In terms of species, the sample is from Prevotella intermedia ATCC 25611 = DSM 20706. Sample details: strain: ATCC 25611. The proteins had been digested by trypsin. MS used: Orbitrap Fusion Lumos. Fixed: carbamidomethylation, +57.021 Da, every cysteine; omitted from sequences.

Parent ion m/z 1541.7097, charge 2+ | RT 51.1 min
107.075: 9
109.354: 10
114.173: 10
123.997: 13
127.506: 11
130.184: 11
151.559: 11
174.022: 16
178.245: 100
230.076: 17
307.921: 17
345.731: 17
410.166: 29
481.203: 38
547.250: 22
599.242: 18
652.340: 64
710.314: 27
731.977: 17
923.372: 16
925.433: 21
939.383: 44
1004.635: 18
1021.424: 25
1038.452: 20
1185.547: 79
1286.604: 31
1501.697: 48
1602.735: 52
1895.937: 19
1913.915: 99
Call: DNPTAYNYVMPTITGGTTPYTGDYVQSR - highly likely
PTMs: none
Elemental formula: C135H200N34O47S
Theoretical neutral mass: 3081.4026 Da
Mass error: +0.7 ppm
Intensity explained: 68%
Backbone bonds with an ion: 10 of 27
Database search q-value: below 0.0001
Measured neutral mass: 3081.405 Da
Peak assignments:
ion	m/z
y5	652.340
y8	925.433
y10	1185.547
y11	1286.604
y14	1501.697
y15	1602.735
y18	1913.915
b2	230.076
b8	939.383
b9	1038.452
y18-18	1895.937
b4-18	410.166
b5-18	481.203
b9-17	1021.424
int(PTAYN)	547.250
int(PTAYNY)	710.314